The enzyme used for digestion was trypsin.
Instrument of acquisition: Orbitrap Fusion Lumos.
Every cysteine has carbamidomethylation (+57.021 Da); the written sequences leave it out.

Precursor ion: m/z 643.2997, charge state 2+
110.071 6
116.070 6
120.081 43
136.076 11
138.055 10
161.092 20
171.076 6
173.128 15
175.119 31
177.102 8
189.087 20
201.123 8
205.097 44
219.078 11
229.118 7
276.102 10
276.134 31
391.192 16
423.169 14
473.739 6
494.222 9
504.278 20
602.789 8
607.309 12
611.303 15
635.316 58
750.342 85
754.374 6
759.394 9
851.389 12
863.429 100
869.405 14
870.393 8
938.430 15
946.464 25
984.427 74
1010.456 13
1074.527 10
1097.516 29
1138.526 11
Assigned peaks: 175.119 -> y1 +R | 391.192 -> y3 +TD | 504.278 -> y4 +L | 635.316 -> y5 +M | 750.342 -> y6 +D | 863.429 -> y7 +L | 1010.456 -> y8 +M(ox) | 1138.526 -> y10 +GA | 205.097 -> b2 +FG | 276.134 -> b3 +A | 423.169 -> b4 +M(ox) | 946.464 -> y8-64 | 1074.527 -> y10-64 | 177.102 -> a2 | 611.303 -> precursor-64^2 | 201.123 -> int(LD-28) | 219.078 -> int(AM(ox)) | 229.118 -> int(LD) | 276.102 -> int(GAM(ox)) | 120.081 -> immonium F
Candidates:
* FGAM(ox)LDMLTDR: very high
Mods: oxidation on M4 | Chemical formula: C54H88N14O18S2 | Mass error: +0.5 ppm | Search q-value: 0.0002